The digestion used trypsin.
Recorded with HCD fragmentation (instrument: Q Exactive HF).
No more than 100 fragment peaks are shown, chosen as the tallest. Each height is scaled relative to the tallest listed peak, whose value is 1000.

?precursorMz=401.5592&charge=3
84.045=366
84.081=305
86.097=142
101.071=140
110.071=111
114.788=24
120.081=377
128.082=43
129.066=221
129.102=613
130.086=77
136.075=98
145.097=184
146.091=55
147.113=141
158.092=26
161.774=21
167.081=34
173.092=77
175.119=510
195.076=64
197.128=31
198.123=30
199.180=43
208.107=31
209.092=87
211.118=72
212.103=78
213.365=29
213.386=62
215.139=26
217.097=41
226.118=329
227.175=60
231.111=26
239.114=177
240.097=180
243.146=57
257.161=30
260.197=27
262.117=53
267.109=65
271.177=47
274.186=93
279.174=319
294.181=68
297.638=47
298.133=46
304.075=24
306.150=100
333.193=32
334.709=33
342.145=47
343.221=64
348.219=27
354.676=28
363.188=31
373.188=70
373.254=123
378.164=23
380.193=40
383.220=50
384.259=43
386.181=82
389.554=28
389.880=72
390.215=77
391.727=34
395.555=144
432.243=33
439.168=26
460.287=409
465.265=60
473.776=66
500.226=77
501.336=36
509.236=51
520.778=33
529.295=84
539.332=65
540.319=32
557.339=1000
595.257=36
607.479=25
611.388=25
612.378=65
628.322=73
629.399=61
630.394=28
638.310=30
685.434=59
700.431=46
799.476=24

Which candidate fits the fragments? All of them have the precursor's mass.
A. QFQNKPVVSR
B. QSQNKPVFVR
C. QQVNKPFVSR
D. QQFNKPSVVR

The answer is D. The b and y ion matches total 7 for A, 2 for B, 2 for C and 10 for D.

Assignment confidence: 99%
Labelled peaks: 175.119 [y1+ +R] | 274.186 [y2+ +V] | 373.254 [y3+ +V] | 460.287 [y4+ +S] | 557.339 [y5+ +P] | 279.174 [y5++] | 685.434 [y6+ +K] | 343.221 [y6++] | 799.476 [y7+ +N] | 473.776 [y8++ +F] | 158.092 [y1-NH3+] | 257.161 [y2-NH3+] | 539.332 [y5-H2O+] | 334.709 [y6-NH3++] | 391.727 [y7-NH3++] | 465.265 [y8-NH3++] | 529.295 [y9-NH3++] | 239.114 [b2-H2O+] | 240.097 [b2-NH3+] | 386.181 [b3-H2O+] | 500.226 [b4-H2O+] | 628.322 [b5-H2O+] | 363.188 [b6-H2O++] | 101.071 [a1+] | 395.555 [p-H2O+++] | 243.146 [internal NK] | 262.117 [internal FN] | 390.215 [internal FNK] | 84.045 [Q-NH3 immonium] | 84.081 [K-NH3 immonium] | 120.081 [F immonium]